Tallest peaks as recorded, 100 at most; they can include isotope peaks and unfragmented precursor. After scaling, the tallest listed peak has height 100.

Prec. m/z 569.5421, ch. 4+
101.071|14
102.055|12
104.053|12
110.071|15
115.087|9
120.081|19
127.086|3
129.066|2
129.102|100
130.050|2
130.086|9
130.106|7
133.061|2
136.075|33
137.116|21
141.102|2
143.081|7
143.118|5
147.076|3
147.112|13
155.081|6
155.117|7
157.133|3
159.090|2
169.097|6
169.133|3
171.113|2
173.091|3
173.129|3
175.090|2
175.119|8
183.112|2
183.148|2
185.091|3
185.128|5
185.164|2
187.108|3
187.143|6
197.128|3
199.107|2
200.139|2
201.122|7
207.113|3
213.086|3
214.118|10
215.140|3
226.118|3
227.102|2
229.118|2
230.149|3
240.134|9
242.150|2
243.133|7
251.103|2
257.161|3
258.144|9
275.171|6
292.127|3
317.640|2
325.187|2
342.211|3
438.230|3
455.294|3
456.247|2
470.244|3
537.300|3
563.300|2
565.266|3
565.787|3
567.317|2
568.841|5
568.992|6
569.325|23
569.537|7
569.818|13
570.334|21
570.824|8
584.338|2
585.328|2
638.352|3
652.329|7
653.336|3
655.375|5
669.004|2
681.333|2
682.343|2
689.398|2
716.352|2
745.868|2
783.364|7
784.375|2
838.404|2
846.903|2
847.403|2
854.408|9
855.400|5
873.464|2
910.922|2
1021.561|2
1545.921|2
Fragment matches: 147.11 -> y1+; 275.17 -> y2+; 438.23 -> y3+; 537.30 -> y4+; 652.33 -> y5+; 783.36 -> y6+; 854.41 -> y7+; 681.33 -> y11++; 910.92 -> y15++; 669.00 -> y17+++; 716.35 -> y19+++; 200.14 -> b2+; 342.21 -> b4+; 455.29 -> b5+; 584.34 -> b6+; 655.38 -> b7+; 129.10 -> y1-H2O+; 130.09 -> y1-NH3+; 257.16 -> y2-H2O+; 258.14 -> y2-NH3+; 183.11 -> b2-NH3+; 127.09 -> b3-H2O++; 325.19 -> b4-NH3+; 567.32 -> b6-NH3+; 638.35 -> b7-NH3+; 569.54 -> precursor++++; 214.12 -> int. AAA; 101.07 -> imm Q; 102.06 -> imm E; 104.05 -> imm M; 136.08 -> imm Y; 130.11 -> y1-H2O+ iso1; 653.34 -> y5+ iso1
Assignment: KAAALEAMKDYTKAMDVYQK (0.99)
Mods: none; Backbone bonds with an ion: 15 of 19; Precursor neutral mass: 2274.139 Da

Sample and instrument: Material from Homo sapiens was analysed. Conditions of this sample: material: cell lysate; method: SILAC, Q Exactive; silac pair: MCF-10A vs MCF-7. The digestion used trypsin. Fragmentation mode: HCD.